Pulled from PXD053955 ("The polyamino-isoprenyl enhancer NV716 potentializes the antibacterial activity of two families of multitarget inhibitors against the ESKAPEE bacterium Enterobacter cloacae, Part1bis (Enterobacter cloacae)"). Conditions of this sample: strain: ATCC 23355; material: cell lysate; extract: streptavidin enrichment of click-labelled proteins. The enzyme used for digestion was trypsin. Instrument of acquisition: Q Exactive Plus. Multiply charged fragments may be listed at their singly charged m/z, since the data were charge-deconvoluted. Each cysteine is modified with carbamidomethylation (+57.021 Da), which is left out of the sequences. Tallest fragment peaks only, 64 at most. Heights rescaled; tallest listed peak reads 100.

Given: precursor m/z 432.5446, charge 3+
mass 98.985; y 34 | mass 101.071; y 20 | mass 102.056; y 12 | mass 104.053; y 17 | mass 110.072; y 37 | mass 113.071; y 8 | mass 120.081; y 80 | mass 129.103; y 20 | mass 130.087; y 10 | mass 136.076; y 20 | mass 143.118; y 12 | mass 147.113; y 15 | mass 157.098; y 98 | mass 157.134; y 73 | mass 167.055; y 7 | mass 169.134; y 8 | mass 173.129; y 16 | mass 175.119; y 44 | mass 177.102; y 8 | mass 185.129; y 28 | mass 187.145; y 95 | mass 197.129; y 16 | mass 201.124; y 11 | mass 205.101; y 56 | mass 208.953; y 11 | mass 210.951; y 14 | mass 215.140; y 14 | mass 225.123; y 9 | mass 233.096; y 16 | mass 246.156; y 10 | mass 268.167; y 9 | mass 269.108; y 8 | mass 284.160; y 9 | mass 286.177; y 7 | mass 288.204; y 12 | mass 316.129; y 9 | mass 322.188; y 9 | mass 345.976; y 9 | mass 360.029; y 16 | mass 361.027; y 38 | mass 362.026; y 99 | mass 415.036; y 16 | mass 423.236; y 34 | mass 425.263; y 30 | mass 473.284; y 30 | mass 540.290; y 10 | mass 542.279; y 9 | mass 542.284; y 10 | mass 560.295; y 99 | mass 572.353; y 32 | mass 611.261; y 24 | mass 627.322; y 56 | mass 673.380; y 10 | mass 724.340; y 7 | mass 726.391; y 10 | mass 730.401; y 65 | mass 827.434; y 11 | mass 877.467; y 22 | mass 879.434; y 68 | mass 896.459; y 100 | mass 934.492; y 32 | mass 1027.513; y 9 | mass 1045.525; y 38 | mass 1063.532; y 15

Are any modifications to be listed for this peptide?
The answer is no.

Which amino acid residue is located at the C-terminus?
R, arginine.

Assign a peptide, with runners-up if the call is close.
* TMEGFGIHTFR, secure

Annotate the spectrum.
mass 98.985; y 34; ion ? | mass 101.071; y 20; ion ? | mass 102.056; y 12; ion imm(E) | mass 104.053; y 17; ion imm(M) | mass 110.072; y 37; ion imm(H) | mass 113.071; y 8; ion ? | mass 120.081; y 80; ion imm(F) | mass 129.103; y 20; ion ? | mass 130.087; y 10; ion ? | mass 136.076; y 20; ion ? | mass 143.118; y 12; ion ? | mass 147.113; y 15; ion ? | mass 157.098; y 98; ion ? | mass 157.134; y 73; ion ? | mass 167.055; y 7; ion ? | mass 169.134; y 8; ion ? | mass 173.129; y 16; ion ? | mass 175.119; y 44; ion y1 | mass 177.102; y 8; ion ? | mass 185.129; y 28; ion ? | mass 187.145; y 95; ion ? | mass 197.129; y 16; ion ? | mass 201.124; y 11; ion ? | mass 205.101; y 56; ion a2 | mass 208.953; y 11; ion ? | mass 210.951; y 14; ion ? | mass 215.140; y 14; ion ? | mass 225.123; y 9; ion ? | mass 233.096; y 16; ion b2 | mass 246.156; y 10; ion ? | mass 268.167; y 9; ion ? | mass 269.108; y 8; ion ? | mass 284.160; y 9; ion ? | mass 286.177; y 7; ion ? | mass 288.204; y 12; ion ? | mass 316.129; y 9; ion ? | mass 322.188; y 9; ion y2 | mass 345.976; y 9; ion ? | mass 360.029; y 16; ion ? | mass 361.027; y 38; ion ? | mass 362.026; y 99; ion ? | mass 415.036; y 16; ion ? | mass 423.236; y 34; ion y3 | mass 425.263; y 30; ion ? | mass 473.284; y 30; ion ? | mass 540.290; y 10; ion ? | mass 542.279; y 9; ion ? | mass 542.284; y 10; ion y4-18 | mass 560.295; y 99; ion y4 | mass 572.353; y 32; ion ? | mass 611.261; y 24; ion ? | mass 627.322; y 56; ion ? | mass 673.380; y 10; ion y5 | mass 724.340; y 7; ion ? | mass 726.391; y 10; ion ? | mass 730.401; y 65; ion y6 | mass 827.434; y 11; ion ? | mass 877.467; y 22; ion y7 | mass 879.434; y 68; ion ? | mass 896.459; y 100; ion ? | mass 934.492; y 32; ion y8 | mass 1027.513; y 9; ion ? | mass 1045.525; y 38; ion y9-18 | mass 1063.532; y 15; ion y9

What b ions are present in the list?
b2.

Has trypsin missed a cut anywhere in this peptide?
No missed cleavages.

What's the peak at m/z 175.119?
m/z 175.119 is due to y1, that is, the last residue (R), charge 1+.